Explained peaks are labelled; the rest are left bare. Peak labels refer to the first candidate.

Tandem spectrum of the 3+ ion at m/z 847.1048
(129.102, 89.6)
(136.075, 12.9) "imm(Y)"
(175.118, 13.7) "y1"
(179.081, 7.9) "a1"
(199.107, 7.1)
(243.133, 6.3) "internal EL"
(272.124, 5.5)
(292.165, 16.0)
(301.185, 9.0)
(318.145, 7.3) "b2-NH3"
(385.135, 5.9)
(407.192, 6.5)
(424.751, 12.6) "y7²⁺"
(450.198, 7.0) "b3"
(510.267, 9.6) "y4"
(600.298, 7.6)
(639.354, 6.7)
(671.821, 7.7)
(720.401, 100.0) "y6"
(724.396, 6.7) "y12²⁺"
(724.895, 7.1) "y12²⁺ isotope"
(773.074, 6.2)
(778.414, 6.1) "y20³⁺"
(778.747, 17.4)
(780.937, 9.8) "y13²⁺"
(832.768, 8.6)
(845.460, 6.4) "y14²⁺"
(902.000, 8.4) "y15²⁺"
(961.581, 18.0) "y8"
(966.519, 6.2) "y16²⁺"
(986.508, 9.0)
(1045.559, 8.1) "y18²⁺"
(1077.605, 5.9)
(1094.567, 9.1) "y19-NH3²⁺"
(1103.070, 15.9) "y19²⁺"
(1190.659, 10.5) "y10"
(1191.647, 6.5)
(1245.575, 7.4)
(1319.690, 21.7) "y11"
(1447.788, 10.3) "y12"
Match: (+43.01)-YKDGTELELKENDIKPLTSFR
Match probability: 0.99
Runners-up: none found
Mods: carbamylation on the N-terminus; Chemical formula: C112H179N29O38; Theoretical neutral mass: 2538.2966 Da; Intensity explained: 59%; Bonds covered: 15 of 20; Protein: Delta(14)-sterol reductase LBR (LBR, Q14739); Protein positions: 41-61; Species: Homo sapiens; Measured neutral mass: 2538.293 Da; Residues whose order the peaks leave open: G4-T5, N12-D13, P16-L17, T18-F20

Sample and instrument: Organism of origin: Homo sapiens. Sample details: clinical group: histologically normal; time: fetal; material: testis; extract: basic reversed-phase peptide fractionation; method: basic reversed-phase fractionation, LTQ Orbitrap Elite; fraction: 04. The peptides result from digestion with trypsin. The data were collected using HCD fragmentation.